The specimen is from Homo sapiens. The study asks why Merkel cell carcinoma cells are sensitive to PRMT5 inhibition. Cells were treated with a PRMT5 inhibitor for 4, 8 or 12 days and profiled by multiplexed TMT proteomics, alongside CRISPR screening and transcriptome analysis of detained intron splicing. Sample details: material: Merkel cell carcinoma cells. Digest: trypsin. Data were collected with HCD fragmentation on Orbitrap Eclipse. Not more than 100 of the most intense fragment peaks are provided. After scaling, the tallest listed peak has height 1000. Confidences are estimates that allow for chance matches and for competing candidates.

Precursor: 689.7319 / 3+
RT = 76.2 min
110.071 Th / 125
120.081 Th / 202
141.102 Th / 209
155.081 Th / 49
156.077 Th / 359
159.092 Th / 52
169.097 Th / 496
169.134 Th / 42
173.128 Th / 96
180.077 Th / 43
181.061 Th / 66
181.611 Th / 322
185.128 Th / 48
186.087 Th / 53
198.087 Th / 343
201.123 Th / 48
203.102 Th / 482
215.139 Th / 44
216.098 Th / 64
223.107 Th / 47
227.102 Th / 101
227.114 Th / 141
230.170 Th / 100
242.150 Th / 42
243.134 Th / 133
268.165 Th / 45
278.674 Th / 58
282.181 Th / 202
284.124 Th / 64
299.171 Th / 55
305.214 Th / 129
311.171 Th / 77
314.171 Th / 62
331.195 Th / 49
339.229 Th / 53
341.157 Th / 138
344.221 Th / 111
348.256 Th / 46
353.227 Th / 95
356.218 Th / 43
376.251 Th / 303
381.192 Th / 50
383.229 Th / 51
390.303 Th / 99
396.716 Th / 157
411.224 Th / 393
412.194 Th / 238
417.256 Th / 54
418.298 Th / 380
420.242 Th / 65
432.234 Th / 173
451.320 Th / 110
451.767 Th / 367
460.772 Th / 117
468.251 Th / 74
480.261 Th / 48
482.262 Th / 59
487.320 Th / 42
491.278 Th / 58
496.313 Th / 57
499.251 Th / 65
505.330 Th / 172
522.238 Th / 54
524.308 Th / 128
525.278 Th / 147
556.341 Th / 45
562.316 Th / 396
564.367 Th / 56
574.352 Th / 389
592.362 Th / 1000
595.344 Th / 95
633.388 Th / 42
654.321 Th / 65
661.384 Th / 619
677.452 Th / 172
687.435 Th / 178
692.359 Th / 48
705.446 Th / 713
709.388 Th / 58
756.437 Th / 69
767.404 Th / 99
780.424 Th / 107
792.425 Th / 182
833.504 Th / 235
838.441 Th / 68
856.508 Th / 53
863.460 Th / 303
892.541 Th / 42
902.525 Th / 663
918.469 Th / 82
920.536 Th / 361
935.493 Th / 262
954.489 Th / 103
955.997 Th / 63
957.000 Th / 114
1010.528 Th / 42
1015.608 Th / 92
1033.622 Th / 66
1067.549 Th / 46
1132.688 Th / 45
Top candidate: (tmtpro)-ISSIQSIVPALEIANAH
Certainty: 0.99
Mods: a TMTpro tag on the N-terminus; Intensity explained: 60%; Backbone bonds with an ion: 16 of 16; Protein: 60 kDa heat shock protein, mitochondrial (HSPD1, P10809); Organism: Homo sapiens; Observed mass: 2066.174 Da; Peptide ends: one end was not made by the enzyme
Marked peaks: 110.071 immonium H; 141.102 internal PA-28; 156.077 y1; 169.097 internal PA; 173.128 internal SI-28; 185.128 internal AL; 186.087 internal AN; 198.087 y4-17^2+; 201.123 internal SI; 215.139 internal LE-28; 216.098 internal QS; 227.114 y2; 242.150 internal IQ; 243.134 internal LE; 268.165 internal VPA; 282.181 internal PAL; 299.171 internal IAN; 305.214 whole tag; 314.171 internal ALE; 341.157 y3; 356.218 internal LEI; 390.303 a1; 411.224 internal PALE; 412.194 y4; 418.298 b1; 468.251 y9^2+; 487.320 b2-18; 505.330 b2; 524.308 internal PALEI; 525.278 y5; 564.367 a3; 574.352 b3-18; 592.362 b3; 595.344 internal PALEIA; 654.321 y6; 677.452 a4; 687.435 b4-18; 705.446 b4; 767.404 y7; 833.504 b5; 838.441 y8; 892.541 a6; 902.525 b6-18; 918.469 y9-17; 920.536 b6; 935.493 y9; 1015.608 b7-18; 1033.622 b7; 1132.688 b8